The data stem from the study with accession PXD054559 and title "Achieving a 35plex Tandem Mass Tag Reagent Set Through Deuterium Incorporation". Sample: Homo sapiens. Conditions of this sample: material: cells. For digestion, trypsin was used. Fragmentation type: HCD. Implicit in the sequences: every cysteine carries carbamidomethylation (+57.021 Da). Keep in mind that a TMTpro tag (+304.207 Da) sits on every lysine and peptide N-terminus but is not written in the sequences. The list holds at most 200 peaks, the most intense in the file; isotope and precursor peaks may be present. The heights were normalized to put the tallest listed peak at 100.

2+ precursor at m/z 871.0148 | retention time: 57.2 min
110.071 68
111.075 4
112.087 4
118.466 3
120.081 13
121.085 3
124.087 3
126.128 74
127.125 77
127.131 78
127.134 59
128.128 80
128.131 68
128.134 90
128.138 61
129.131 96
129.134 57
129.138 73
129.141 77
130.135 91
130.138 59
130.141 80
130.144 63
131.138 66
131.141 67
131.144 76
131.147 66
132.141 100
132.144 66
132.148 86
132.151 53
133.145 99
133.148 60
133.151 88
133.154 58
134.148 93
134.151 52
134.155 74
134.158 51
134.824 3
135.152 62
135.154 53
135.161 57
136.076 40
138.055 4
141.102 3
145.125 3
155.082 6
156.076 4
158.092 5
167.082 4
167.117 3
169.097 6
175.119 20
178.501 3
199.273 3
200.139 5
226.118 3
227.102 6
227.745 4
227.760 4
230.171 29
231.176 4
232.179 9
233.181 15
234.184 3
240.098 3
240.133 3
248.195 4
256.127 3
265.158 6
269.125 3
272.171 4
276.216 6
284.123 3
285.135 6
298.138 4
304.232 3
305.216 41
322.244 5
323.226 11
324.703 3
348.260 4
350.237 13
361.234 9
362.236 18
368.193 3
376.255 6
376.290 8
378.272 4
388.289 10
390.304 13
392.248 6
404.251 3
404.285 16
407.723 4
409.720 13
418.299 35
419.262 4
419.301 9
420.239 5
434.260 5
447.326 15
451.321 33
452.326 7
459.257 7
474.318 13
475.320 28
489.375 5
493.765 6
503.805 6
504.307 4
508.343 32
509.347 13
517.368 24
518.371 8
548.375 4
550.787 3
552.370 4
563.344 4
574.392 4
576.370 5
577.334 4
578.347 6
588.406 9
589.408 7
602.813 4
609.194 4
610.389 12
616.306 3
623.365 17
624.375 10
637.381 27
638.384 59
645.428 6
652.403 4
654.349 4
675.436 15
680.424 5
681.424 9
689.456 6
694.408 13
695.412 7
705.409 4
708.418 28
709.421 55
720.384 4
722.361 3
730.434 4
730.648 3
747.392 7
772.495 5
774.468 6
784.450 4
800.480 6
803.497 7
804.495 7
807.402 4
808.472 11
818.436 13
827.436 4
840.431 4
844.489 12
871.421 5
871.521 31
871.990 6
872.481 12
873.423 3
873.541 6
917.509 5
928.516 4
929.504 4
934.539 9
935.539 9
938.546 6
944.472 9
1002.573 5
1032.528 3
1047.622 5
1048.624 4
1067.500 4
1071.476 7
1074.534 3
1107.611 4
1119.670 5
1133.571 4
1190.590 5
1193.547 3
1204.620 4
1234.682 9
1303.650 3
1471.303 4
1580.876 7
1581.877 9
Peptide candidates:
- LVATNMIAN(+0.98)GK: high
Mods: deamidation on N9
Chemical formula: C64[13C]14H135N15[15N]4O22S
Mass error: +2.8 ppm
Intensity explained: 72%
Backbone bonds with an ion: 10 of 10
Observed mass: 1740.015 Da
Residues the ladder does not order: none
Interpreted peaks: 451.32 [y1]; 508.34 [y2]; 623.37 [y3]; 694.41 [y4]; 404.25 [y5²⁺]; 418.30 [b1]; 517.37 [b2]; 588.41 [b3]; 689.46 [b4]; 803.50 [b5]; 934.54 [b6]; 1047.62 [b7]; 917.51 [b6-NH3]; 390.30 [a1]; 489.38 [a2]; 305.22 [intact tag]; 126.13 [reporter ion]; 127.13 [reporter ion]; 127.13 [reporter ion]; 127.13 [reporter ion]; 128.13 [reporter ion]; 128.13 [reporter ion]; 128.13 [reporter ion]; 128.14 [reporter ion]; 129.13 [reporter ion]; 129.13 [reporter ion]; 129.14 [reporter ion]; 129.14 [reporter ion]; 130.14 [reporter ion]; 130.14 [reporter ion]; 130.14 [reporter ion]; 130.14 [reporter ion]; 131.14 [reporter ion]; 131.14 [reporter ion]; 131.14 [reporter ion]; 131.15 [reporter ion]; 132.14 [reporter ion]; 132.14 [reporter ion]; 132.15 [reporter ion]; 132.15 [reporter ion]; 133.15 [reporter ion]; 133.15 [reporter ion]; 133.15 [reporter ion]; 133.15 [reporter ion]; 134.15 [reporter ion]; 134.15 [reporter ion]; 134.16 [reporter ion]; 134.16 [reporter ion]; 135.15 [reporter ion]; 135.15 [reporter ion]; 135.16 [reporter ion]; 419.30 [b1 13C]; 452.33 [y1 13C]; 509.35 [y2 13C]; 518.37 [b2 13C]; 589.41 [b3 13C]; 695.41 [y4 13C]; 804.50 [b5 13C]; 935.54 [b6 13C]; 1048.62 [b7 13C]